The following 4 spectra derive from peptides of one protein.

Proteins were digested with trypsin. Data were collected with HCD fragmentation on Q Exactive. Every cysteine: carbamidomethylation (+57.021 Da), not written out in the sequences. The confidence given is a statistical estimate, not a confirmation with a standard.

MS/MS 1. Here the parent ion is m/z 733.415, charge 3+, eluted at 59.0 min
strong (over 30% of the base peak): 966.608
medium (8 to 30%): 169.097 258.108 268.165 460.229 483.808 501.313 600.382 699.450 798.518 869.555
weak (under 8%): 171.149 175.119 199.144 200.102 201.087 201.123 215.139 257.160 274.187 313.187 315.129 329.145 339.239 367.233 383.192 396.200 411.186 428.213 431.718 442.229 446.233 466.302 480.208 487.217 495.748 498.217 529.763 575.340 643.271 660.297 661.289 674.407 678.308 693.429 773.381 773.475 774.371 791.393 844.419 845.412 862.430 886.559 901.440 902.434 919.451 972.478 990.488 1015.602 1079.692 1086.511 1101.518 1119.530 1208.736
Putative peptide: QEGLSYLAGAELPAVVVNIVR (very strong, 99%)
Fragment annotation: PA internal 169.097; VV-CO internal 171.149; y1 175.119; VV internal 199.144; AGA internal 200.102; AE internal 201.087; LS internal 201.123; y2-NH3 257.160; b2 258.108; PAV internal 268.165; y2 274.187; VVN internal 313.187; b3 315.129; AGAE internal 329.145; PAVV internal 367.233; b4-NH3 411.186; b4 428.213; PAVVV internal 466.302; y9(2+) 483.808; b5-NH3 498.217; y4 501.313; y5 600.382; b6-H2O 660.297; b6 678.308; y6 699.450; b7-H2O 773.381; b7-NH3 774.371; b7 791.393; y7 798.518; b8-H2O 844.419; b8 862.430; y8 869.555; b9-H2O 901.440; b9 919.451; y9 966.608; b10-H2O 972.478; b10 990.488; y10 1079.692; b11-H2O 1101.518; b11 1119.530; y11 1208.736

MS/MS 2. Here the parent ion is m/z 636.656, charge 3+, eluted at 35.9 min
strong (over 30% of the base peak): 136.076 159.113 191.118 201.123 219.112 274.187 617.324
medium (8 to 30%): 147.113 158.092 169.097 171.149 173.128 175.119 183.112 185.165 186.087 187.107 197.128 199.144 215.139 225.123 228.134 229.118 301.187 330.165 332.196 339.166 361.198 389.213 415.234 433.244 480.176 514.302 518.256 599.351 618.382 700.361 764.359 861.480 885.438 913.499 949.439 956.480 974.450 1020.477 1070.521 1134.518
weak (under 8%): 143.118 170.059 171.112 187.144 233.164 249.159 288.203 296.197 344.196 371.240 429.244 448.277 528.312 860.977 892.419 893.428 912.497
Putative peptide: AFLTVELNAGQM(ox)VEDVR (very strong, 99%)
Fragment annotation: y1-NH3 158.092; TV-CO internal 173.128; y1 175.119; TV-H2O internal 183.112; NA internal 186.087; LT-CO internal 187.144; a2 191.118; LT-H2O internal 197.128; TV internal 201.123; LT internal 215.139; b2 219.112; LN internal 228.134; VE internal 229.118; y2 274.187; TVE internal 330.165; b3 332.196; y3 389.213; b4-H2O 415.234; b4 433.244; b5-H2O 514.302; y4 518.256; y5 617.324; y6-CH4SO 700.361; y6 764.359; y8-CH4SO 885.438; y7 892.419; y7 M+1 893.428; y8 949.439; y9-CH4SO 956.480; y9 1020.477; y10-CH4SO 1070.521; y10 1134.518

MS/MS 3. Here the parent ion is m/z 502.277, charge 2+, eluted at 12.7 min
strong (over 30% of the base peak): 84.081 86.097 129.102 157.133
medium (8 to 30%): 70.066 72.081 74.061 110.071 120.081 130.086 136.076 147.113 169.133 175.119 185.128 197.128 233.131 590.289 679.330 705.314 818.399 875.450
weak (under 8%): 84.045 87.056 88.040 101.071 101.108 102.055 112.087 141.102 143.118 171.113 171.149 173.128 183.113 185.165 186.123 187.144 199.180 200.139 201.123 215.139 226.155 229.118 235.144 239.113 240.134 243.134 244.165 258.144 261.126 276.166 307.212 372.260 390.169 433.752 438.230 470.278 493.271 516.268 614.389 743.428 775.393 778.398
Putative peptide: KPVYFHGR (very strong, 99%)
Fragment annotation: imm. P 70.066; imm. V 72.081; imm. K-NH3 84.081; a1 101.108; imm. H 110.071; imm. R-NH3 112.087; imm. F 120.081; imm. Y 136.076; y1 175.119; b2 226.155; b3-H2O 307.212; y7(2+) 438.230; b4-H2O 470.278; parent-H2O(2+) 493.271; y4 516.268; y5 679.330; y6 778.398; y7 875.450

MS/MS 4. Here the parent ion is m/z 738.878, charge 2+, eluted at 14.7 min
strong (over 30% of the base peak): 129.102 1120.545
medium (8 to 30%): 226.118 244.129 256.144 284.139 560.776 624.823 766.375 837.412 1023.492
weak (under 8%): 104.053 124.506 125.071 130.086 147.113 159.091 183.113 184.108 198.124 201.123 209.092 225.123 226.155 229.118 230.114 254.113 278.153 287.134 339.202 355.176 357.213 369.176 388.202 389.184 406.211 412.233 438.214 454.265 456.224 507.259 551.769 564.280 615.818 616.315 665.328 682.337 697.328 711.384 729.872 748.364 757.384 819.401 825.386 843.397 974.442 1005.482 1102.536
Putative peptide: IDKPWATTGTQMK (very strong, 99%)
Fragment annotation: imm. M 104.053; y1-H2O 129.102; y1-NH3 130.086; y1 147.113; imm. W 159.091; a2 201.123; KP internal 226.155; b2 229.118; TQ internal 230.114; DK internal 244.129; PW-CO internal 256.144; y2 278.153; PW internal 284.139; GTQ internal 287.134; b3-H2O 339.202; PWA internal 355.176; b3 357.213; y3-H2O 388.202; y3-NH3 389.184; y3 406.211; KPW internal 412.233; b4 454.265; PWAT internal 456.224; y4 507.259; y10-H2O(2+) 551.769; y10(2+) 560.776; y5 564.280; y11-H2O(2+) 615.818; y11-NH3(2+) 616.315; y11(2+) 624.823; y6 665.328; y12(2+) 682.337; b6 711.384; parent-H2O(2+) 729.872; y7-H2O 748.364; y7 766.375; y8-H2O 819.401; y8 837.412; y9-H2O 1005.482; y9 1023.492; y10-H2O 1102.536; y10 1120.545

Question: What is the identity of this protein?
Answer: Pyruvate flavodoxin/ferredoxin oxidoreductase domain protein (Cthe_0866, A3DDS1, Acetivibrio thermocellus).

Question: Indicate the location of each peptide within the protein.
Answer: QEGLSYLAGAELPAVVVNIVR (81-101), IDKPWATTGTQMK (185-197), AFLTVELNAGQMVEDVR (295-311), KPVYFHGR (318-325).

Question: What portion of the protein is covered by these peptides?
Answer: 59 of 346 residues, which is 17%.